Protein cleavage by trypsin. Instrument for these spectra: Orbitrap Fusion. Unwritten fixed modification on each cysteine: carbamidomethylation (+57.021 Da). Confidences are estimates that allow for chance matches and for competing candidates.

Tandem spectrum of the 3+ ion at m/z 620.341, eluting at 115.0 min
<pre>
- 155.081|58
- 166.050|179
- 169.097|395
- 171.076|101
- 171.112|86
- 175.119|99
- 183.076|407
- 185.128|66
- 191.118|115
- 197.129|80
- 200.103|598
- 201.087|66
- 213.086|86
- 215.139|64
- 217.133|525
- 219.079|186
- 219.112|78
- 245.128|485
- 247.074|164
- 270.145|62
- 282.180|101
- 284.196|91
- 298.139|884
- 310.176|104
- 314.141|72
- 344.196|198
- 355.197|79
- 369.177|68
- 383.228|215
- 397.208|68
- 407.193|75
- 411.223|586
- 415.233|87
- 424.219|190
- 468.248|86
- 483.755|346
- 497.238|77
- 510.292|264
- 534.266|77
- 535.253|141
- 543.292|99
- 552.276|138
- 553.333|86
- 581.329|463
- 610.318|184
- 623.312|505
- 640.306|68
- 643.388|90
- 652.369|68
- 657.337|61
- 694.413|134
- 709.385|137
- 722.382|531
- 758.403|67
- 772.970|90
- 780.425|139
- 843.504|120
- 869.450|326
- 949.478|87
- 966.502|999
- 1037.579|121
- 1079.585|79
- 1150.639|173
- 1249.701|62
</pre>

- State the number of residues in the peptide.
  17 residues.

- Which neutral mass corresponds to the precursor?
  The neutral mass is 1858.001 Da, from (m/z − 1.00728) × 3.

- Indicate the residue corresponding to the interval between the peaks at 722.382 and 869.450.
  The residue mass of phenylalanine (F) is 147.068, which matches the gap of 147.068.

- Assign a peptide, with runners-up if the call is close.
  AQPAEIVALPFVAQNYK, secure, 99%

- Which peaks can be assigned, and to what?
  PA internal: 169.097
VA internal: 171.112
b2-NH3: 183.076
AL internal: 185.128
b2: 200.103
AE internal: 201.087
PF-CO internal: 217.133
PF internal: 245.128
ALP internal: 282.180
IVA internal: 284.196
PAE internal: 298.139
y2: 310.176
PFV internal: 344.196
y3-NH3: 407.193
PAEI internal: 411.223
PFVA internal: 415.233
y3: 424.219
y8^2: 483.755
b5: 497.238
PAEIV internal: 510.292
y4-H2O: 534.266
y4-NH3: 535.253
PFVAQ internal: 543.292
y4: 552.276
PAEIVA internal: 581.329
b6: 610.318
y5: 623.312
PFVAQN internal: 657.337
b7: 709.385
y6: 722.382
b8: 780.425
y7: 869.450
y8-NH3: 949.478
y8: 966.502
y9: 1079.585
y11: 1249.701

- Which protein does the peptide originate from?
  aminomethyltransferase (gcvT, Q5LLH0, Ruegeria pomeroyi), residues 348 to 364.